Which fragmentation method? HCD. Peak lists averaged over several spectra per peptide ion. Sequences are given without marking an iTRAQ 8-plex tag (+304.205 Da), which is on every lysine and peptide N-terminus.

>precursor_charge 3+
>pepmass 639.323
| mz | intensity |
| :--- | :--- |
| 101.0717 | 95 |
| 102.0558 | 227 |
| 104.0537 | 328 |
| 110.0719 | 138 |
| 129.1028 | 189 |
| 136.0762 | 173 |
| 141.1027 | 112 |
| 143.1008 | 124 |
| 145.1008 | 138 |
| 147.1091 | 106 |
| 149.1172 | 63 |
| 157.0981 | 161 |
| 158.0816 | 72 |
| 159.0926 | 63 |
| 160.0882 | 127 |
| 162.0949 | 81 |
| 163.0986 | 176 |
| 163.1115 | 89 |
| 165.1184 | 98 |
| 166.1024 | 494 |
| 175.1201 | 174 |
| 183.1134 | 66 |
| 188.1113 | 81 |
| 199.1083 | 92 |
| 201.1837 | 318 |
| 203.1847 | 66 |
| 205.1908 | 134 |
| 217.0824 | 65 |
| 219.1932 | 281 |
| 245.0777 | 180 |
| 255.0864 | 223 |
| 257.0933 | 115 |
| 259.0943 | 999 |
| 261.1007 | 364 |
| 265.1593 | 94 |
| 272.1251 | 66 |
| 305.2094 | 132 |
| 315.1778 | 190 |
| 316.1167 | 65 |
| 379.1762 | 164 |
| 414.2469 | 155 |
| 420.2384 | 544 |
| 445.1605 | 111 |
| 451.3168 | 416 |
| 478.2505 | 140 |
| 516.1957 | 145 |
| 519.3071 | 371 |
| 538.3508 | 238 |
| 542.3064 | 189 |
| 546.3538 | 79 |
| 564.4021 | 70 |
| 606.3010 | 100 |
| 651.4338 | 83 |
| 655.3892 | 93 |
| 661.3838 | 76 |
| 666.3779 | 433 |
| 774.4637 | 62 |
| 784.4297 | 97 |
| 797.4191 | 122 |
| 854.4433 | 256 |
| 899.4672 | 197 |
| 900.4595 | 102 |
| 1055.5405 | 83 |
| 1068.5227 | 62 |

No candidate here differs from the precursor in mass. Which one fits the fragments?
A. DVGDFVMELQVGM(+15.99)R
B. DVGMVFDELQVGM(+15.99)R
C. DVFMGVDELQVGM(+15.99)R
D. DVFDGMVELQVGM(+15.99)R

Answer: C
Counting the matched b and y ions gives 7 for A, 7 for B, 10 for C and 8 for D.

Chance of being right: 99%
Annotation: 420.2384 -> b1 | 666.3779 -> b3 | 519.3071 -> b2 | 104.0537 -> imm M | 854.4433 -> b5 | 102.0558 -> imm E | 899.4672 -> y8-CH4SO | 315.1778 -> y3-CH4SO | 542.3064 -> y5-CH4SO | 175.1201 -> y1 | 379.1762 -> y3 | 414.2469 -> y4-CH4SO | 478.2505 -> y4 | 305.2094 -> whole tag | 797.4191 -> b4 | 900.4595 -> y8-CH4SO iso1 | 606.3010 -> y5 | 784.4297 -> y7-CH4SO | 101.0717 -> imm Q | 655.3892 -> y6-CH4SO | 1055.5405 -> y10-CH4SO | 272.1251 -> int. GVD | 1068.5227 -> b7